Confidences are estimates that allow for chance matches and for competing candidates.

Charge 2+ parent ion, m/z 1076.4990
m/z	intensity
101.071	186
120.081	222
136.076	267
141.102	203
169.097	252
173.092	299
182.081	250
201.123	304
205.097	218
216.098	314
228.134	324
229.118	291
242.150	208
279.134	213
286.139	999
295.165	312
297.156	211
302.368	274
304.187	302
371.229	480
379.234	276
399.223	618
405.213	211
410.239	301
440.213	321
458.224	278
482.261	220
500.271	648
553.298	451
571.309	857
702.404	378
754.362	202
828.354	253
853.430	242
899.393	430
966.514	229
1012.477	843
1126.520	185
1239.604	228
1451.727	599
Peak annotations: y1+ +Y 182.081 | y2+ +L 295.165 | b2+ +AP 169.097 | b4+ +PL 379.234 | b8+ 828.354 | b9+ +A 899.393 | b10+ +I 1012.477 | b11+ +N 1126.520 | b12+ +L 1239.604 | y3-H2O+ 405.213 | a2+ 141.102 | LDG internal 286.139 | imm(Q) 101.071 | imm(Y) 136.076
Candidates, best first:
  APPLSC[+57.0215]SDAINLDGGSSSQLY (prob. 90%)
Molecular formula: C90H142N24O35S; Calculated monoisotopic mass: 2150.9790 Da; Mass error: +2.1 ppm; Share of listed intensity explained: 35%; Observed mass: 2150.983 Da; Specificity: one end was not made by the enzyme; Stretches of unproven order: A1-P2, P3-L4, S5-D8, D13-Q19

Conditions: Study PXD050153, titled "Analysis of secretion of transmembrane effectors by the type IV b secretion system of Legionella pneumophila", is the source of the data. Origin (species): Legionella pneumophila. Peptides were produced with trypsin as the protease. The instrument in this experiment was Q Exactive; ions were fragmented by HCD.